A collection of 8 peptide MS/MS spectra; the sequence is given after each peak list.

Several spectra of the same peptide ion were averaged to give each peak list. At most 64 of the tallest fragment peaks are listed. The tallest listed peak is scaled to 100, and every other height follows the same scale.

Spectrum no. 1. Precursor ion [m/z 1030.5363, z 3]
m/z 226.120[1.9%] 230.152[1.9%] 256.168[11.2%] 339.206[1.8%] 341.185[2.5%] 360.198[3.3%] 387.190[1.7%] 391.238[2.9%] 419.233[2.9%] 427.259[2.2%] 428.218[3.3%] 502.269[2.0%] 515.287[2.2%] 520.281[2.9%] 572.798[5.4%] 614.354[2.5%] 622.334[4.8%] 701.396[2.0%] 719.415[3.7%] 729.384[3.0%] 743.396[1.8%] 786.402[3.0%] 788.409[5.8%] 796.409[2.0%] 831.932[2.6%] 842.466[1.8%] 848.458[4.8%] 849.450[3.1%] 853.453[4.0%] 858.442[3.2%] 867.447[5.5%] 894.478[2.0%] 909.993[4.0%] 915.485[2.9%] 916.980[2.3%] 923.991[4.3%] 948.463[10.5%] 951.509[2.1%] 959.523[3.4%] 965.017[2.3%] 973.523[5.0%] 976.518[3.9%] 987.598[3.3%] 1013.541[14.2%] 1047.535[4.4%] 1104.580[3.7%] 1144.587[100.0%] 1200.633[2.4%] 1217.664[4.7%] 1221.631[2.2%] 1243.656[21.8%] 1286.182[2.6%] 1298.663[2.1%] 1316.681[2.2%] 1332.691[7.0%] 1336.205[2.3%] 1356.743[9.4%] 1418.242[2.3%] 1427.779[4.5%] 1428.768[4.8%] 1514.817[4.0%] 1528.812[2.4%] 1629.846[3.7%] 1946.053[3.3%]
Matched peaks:
mz,ion
360.20,y3 +NAR
622.33,y5 +YV
948.46,y7 +YY
1047.54,y8 +V
1144.59,y9 +P
572.80,y9²⁺
1243.66,y10 +V
1356.74,y11 +I
1427.78,y12 +A
1514.82,y13 +S
1629.85,y14 +D
1221.63,y21²⁺
1336.21,y23²⁺ +TK
256.17,b3 +AAL
419.23,b4 +Y
520.28,b5 +T
719.42,b7 +KA
848.46,b8 +E
976.52,b9 +Q
1104.58,b10 +Q
1217.66,b11 +L
1332.69,b12 +D
788.41,b14²⁺ +KD
831.93,b15²⁺ +S
867.45,b16²⁺ +A
923.99,b17²⁺ +I
1946.05,b18 +V
973.52,b18²⁺
502.27,b5-H2O
1200.63,b11-NH3
858.44,b16-H2O²⁺
965.02,b18-NH3²⁺
1013.54,b19-NH3²⁺
391.24,a4
230.15,int TK
387.19,int DSAI
849.45,b8 M+1
1428.77,y12 M+1
Peptide candidates:
* AALYTKAEQQLDKDSAIVPVYYYVNAR, probability 99%
Calculated mass: 3088.5870 Da

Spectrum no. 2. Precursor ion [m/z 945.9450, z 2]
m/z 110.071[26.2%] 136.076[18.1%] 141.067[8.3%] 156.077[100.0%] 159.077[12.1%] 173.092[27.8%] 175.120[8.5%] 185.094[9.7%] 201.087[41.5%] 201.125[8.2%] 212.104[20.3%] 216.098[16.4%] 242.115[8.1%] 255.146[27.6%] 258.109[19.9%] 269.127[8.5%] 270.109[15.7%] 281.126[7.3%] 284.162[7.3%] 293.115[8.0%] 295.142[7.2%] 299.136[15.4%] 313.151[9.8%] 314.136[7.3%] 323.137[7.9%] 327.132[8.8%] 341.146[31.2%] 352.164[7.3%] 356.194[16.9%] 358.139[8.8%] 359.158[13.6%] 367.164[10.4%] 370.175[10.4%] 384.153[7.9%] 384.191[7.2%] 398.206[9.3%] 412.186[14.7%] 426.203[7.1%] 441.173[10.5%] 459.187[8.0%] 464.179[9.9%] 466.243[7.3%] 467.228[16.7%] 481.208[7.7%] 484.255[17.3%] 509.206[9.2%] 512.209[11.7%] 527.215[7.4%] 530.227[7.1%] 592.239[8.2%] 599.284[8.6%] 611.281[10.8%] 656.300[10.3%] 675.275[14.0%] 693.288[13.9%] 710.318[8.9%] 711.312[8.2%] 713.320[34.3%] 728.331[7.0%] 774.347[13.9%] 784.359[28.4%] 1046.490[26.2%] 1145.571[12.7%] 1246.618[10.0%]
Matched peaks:
mz,ion
156.08,y1 +H
255.15,y2 +V
356.19,y3 +T
484.26,y4 +Q
599.28,y5 +D
656.30,y6 +G
713.32,y7 +G
784.36,y8 +A
1046.49,y10 +VY
1145.57,y11 +V
1246.62,y12 +T
201.09,b2 +AE
258.11,b3 +G
359.16,b4 +T
466.24,y4-H2O
467.23,y4-NH3
341.15,b4-H2O
412.19,b5-H2O
527.22,b6-NH3
728.33,b8-H2O
173.09,a2
141.07,int GT-H2O
159.08,int GT
201.13,int TV
216.10,int NT
358.14,int GGDQ
110.07,immonium H
136.08,immonium Y
Peptide candidates:
* AEGTANTTVVYAGGDQTVH, probability 99%
Calculated mass: 1889.8755 Da | Taxon: Escherichia coli

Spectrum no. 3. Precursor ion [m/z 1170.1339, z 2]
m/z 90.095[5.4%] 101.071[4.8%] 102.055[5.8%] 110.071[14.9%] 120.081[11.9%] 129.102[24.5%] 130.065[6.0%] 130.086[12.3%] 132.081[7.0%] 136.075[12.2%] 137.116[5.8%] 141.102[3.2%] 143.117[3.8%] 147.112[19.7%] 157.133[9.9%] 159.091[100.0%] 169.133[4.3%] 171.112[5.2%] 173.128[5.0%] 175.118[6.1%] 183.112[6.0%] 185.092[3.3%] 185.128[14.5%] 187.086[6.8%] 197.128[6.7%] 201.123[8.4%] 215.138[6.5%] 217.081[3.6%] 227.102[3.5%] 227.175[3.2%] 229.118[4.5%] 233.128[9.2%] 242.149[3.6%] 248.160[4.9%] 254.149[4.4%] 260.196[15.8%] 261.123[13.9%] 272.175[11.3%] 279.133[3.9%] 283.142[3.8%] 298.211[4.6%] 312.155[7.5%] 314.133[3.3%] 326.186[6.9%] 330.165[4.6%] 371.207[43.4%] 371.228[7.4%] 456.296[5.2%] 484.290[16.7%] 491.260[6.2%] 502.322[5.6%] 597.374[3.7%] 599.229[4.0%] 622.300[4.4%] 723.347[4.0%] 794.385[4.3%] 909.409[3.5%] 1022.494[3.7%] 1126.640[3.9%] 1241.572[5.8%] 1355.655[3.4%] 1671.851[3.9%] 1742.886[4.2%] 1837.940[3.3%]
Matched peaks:
mz,ion
147.11,y1 +K
260.20,y2 +L
502.32,y4 +LE
1671.85,y16
1742.89,y17 +A
185.13,b2 +AL
371.21,b3 +W
484.29,b4 +L
597.37,b5 +L
1126.64,b11
1837.94,b18
129.10,y1-H2O
130.09,y1-NH3
371.23,y3-H2O
157.13,a2
456.30,a4
201.12,int DL-CO
227.10,int PE
227.18,int LL
229.12,int DL
242.15,int LAG
298.21,int LLA
599.23,int PEAGED
102.06,immonium E
159.09,immonium W
Peptide candidates:
* ALWLLAGSASRLPEAGEDLELK, probability 90%
Calculated mass: 2338.2533 Da | Taxon: Escherichia coli

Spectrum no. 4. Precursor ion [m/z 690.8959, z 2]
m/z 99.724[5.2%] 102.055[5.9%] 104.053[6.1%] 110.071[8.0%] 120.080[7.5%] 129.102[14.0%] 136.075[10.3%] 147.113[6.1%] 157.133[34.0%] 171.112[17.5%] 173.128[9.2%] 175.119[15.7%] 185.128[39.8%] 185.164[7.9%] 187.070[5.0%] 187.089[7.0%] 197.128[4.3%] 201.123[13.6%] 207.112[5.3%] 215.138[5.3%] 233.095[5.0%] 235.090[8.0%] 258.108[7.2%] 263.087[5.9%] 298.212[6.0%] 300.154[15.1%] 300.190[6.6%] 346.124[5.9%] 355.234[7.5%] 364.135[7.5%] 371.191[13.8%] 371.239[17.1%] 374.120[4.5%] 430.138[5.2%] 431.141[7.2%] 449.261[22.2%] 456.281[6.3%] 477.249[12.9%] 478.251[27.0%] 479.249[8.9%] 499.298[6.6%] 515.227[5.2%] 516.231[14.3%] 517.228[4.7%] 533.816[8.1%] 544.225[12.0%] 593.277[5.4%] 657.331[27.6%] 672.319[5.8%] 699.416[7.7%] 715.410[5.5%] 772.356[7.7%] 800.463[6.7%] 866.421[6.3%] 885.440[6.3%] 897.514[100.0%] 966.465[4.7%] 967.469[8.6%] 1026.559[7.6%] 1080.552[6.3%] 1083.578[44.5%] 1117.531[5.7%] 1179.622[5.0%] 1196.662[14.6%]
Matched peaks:
mz,ion
175.12,y1 +R
371.24,y3 +PV
499.30,y4 +Q
699.42,y6 +SL
800.46,y7 +T
897.51,y8 +P
449.26,y8²⁺
1026.56,y9 +E
1083.58,y10 +G
1196.66,y11 +I
185.13,b2 +AI
298.21,b3 +I
355.23,b4 +G
157.13,a2
171.11,int IG
173.13,int SL-CO
187.07,int GE
197.13,int PV
201.12,int SL
300.15,int IGE
102.06,immonium E
Peptide candidates:
* AIIGEPTSLQPVR, probability 99%
Calculated mass: 1379.7773 Da | Taxon: Escherichia coli

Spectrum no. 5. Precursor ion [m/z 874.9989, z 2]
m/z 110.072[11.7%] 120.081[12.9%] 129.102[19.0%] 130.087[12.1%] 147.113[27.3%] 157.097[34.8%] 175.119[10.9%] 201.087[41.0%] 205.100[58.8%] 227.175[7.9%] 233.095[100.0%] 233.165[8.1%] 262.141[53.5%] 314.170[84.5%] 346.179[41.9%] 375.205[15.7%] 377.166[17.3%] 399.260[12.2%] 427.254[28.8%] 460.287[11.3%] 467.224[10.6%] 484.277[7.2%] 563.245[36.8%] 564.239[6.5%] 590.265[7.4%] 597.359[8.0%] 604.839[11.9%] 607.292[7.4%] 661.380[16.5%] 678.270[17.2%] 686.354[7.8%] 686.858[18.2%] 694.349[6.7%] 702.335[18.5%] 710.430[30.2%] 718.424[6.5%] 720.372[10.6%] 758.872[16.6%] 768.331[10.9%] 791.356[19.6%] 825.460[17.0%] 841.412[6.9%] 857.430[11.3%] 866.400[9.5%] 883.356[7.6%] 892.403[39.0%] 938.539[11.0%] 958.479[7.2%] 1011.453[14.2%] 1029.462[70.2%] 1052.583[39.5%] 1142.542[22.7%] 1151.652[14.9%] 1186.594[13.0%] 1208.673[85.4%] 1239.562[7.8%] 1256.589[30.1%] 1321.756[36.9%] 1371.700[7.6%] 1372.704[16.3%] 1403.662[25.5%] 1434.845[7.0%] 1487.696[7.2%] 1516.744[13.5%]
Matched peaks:
mz,ion
175.12,y1 +R
460.29,y4 +ATL
710.43,y6 +HI
825.46,y7 +D
938.54,y8 +I
201.09,b2 +AE
314.17,b3 +L
427.25,b4 +L
597.36,b6 +LG
399.26,a4
110.07,immonium H
Peptide candidates:
* AELLLGVN(deam)IDHIATLR, probability 99%
Calculated mass: 1747.9832 Da | Taxon: Escherichia coli

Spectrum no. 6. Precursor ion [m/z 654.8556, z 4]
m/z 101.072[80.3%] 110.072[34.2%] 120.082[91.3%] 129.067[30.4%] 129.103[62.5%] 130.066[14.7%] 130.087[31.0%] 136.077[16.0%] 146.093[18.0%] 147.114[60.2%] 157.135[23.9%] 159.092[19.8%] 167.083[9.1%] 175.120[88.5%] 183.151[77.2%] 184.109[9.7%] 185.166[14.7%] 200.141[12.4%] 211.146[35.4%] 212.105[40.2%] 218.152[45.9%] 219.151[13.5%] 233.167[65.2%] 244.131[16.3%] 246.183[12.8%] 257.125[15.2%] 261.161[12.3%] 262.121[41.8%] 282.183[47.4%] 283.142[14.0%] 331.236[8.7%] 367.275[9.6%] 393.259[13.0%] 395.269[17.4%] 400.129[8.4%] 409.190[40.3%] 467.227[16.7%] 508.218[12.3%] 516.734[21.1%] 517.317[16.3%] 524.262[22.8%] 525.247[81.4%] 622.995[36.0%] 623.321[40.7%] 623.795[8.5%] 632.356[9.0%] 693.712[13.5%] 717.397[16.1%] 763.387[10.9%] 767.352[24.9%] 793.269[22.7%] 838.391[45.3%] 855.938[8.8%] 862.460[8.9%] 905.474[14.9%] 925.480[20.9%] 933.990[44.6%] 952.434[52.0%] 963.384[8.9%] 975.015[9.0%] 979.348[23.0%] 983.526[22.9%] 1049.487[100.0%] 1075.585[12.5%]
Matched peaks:
mz,ion
175.12,y1 +R
905.47,y16²⁺
933.99,y17²⁺ +G
623.00,y17³⁺
983.53,y18²⁺ +V
693.71,y19³⁺ +L
1075.59,y20²⁺ +A
717.40,y20³⁺
129.07,b2 +AG
257.13,b3 +Q
925.48,y17-NH3²⁺
975.02,y18-NH3²⁺
101.07,a2
244.13,int VGS
282.18,int PIA
283.14,int GQP
395.27,int PIAL
120.08,immonium F
136.08,immonium Y
623.32,y17³⁺ M+1
Peptide candidates:
* AGQPIALVGSSGGQGRPSLYFEIRR, probability 90%
Calculated mass: 2615.3932 Da | Taxon: Escherichia coli

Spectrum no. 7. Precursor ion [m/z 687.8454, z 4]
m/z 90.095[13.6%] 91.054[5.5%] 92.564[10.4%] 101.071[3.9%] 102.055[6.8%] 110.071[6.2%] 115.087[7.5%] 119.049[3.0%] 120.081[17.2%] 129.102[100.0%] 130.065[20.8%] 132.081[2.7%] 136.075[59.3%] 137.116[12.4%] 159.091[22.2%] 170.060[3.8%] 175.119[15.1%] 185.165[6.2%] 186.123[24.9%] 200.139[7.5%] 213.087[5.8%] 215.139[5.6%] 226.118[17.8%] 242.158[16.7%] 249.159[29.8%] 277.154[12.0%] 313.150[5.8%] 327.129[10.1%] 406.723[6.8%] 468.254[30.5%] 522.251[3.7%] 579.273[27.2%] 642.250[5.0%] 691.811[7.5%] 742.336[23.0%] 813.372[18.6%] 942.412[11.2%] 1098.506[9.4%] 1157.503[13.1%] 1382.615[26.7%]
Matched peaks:
mz,ion
175.12,y1 +R
522.25,y4 +CML
579.27,y5 +G
742.34,y6 +Y
813.37,y7 +A
942.41,y8 +E
1157.50,y10 +SQ
1382.62,y12 +PQ
691.81,y12²⁺
200.14,b2 +AK
313.15,int PQS
327.13,int PDN
642.25,int PDNWE
101.07,immonium Q
102.06,immonium E
136.08,immonium Y
159.09,immonium W
Peptide candidates:
* AKKPDNWEIVGKPQSQEAYGCMLR, probability 90%
Calculated mass: 2747.3523 Da | Taxon: Escherichia coli

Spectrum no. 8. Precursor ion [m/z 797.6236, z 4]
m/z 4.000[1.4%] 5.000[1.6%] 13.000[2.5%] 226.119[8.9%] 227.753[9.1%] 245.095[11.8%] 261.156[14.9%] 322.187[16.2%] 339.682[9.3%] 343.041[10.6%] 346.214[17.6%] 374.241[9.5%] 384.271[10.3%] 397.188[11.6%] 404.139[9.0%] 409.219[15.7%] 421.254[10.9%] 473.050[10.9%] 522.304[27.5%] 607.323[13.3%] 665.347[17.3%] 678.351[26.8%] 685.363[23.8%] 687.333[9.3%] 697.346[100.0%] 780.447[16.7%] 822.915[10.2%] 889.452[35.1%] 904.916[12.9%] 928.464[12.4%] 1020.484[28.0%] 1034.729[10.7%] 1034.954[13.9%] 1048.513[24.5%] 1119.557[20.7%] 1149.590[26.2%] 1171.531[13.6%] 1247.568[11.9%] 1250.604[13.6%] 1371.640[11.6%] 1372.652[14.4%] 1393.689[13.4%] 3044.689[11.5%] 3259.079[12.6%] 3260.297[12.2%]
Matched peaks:
mz,ion
409.22,y3 +YAR
522.30,y4 +L
685.36,y5 +Y
928.46,y7 +NE
1372.65,y11
1034.95,y17²⁺
322.19,b3 +ALH
421.25,b4 +V
607.32,b6 +GE
678.35,b7 +A
339.68,b7²⁺
889.45,b9 +PN
1020.48,b10 +M
1119.56,b11 +V
404.14,int C(cam)WG
Peptide candidates:
* ALHVGEAPNMVVC(cam)WGGHSIN(deam)ENEYLYAR, probability 85%
Calculated mass: 3186.4651 Da | Taxon: Escherichia coli

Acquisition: Derived from Escherichia coli. Precursor fragmentation: HCD.